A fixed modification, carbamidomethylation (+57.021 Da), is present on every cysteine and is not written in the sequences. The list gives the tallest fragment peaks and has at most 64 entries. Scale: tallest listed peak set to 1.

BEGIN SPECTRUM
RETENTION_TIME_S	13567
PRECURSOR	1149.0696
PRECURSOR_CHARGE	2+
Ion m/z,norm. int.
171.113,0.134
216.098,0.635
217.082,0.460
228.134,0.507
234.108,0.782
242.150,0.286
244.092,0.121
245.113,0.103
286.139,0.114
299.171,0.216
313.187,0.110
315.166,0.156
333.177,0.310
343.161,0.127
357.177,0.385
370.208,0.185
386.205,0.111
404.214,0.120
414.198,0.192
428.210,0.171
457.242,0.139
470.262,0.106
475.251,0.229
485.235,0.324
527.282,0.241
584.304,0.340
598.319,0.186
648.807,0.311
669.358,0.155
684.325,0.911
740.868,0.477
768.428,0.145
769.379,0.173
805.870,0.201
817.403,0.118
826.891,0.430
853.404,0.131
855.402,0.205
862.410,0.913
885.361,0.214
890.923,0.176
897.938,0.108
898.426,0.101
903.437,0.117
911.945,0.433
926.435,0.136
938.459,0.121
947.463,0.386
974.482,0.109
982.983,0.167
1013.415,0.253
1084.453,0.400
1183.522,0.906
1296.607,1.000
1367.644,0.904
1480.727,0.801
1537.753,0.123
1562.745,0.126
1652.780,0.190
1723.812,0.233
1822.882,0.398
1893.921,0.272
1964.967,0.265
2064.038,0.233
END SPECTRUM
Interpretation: DTTSDDIHQAVIAIGDAVAAVQS
Confidence: almost certain, 99%
Mass error: +2.8 ppm; Matched intensity: 84%; Cleavages seen: 15 of 22; Precursor neutral mass: 2296.125 Da; Order not fixed by the main ion series: D1-T2, T3-H8, Q22-S23
Ions assigned: 1296.61: b12 | 862.41: b17++ | 684.33: b13++ | 1183.52: b11 | 1367.64: b13 | 1480.73: b14 | 234.11: y2 | 216.10: y2-H2O | 228.13: internal-VQ | 740.87: b14++ | 217.08: b2 | 911.95: b18++ | 826.89: b16++ | 1084.45: b10 | 1822.88: b18 | 947.46: b19++ | 357.18: internal-AIGD | 648.81: b12++ | 333.18: y3 | 242.15: internal-AIG | 1893.92: b19 | 1964.97: b20 | 1013.42: b9 | 2064.04: b21 | 1723.81: b17 | 475.25: y5 | 299.17: internal-QAV | 885.36: b8 | 1652.78: b16 | 370.21: internal-AAVQ | 769.38: b15++ | 982.98: b20++ | 315.17: y3-H2O | 457.24: y5-H2O | 171.11: internal-AV | 853.40: b17-H2O++ | 343.16: internal-GDAV | 1537.75: b15 | 244.09: internal-GDA | 938.46: b19-H2O++ | 404.21: y4 | 817.40: y9 | 903.44: b18-NH3++ | 286.14: internal-IGD | 386.21: y4-H2O | 313.19: internal-AVAA

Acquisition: The protein sample was treated with trypsin for digestion. Acquisition: HCD on Q Exactive.